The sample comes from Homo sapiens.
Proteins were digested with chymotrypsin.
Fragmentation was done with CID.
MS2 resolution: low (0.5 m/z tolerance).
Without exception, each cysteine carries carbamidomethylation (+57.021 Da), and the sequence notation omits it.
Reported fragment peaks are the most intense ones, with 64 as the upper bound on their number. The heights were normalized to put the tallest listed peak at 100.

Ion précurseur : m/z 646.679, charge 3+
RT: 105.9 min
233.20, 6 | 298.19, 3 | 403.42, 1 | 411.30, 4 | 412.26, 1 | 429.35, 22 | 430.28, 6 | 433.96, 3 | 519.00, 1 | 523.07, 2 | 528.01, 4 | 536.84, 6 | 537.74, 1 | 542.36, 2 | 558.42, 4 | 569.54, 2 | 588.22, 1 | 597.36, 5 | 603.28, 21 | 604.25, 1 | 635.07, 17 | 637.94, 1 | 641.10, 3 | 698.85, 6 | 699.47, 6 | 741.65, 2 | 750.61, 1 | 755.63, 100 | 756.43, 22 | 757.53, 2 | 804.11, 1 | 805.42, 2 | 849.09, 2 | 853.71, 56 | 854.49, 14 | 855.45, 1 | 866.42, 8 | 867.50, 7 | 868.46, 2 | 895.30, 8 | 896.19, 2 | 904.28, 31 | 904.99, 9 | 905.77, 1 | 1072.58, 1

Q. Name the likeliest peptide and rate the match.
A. KVEHESFEEPALIPVTL (prob. 99%)

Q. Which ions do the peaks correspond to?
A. y2 (233.20), y4 (429.35), y5 (542.36), b9 2+ (558.42), b12 2+ (698.85), b13 2+ (755.63), b15 2+ (853.71), b16 2+ (904.28), b16 3+ (603.28), y4-H2O (411.30), y4-H2O M+1 (412.26), y4 M+1 (430.28)

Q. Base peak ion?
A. m/z 755.63: b13 2+, the first 13 residues (KVEHESFEEPALI), charge 2+.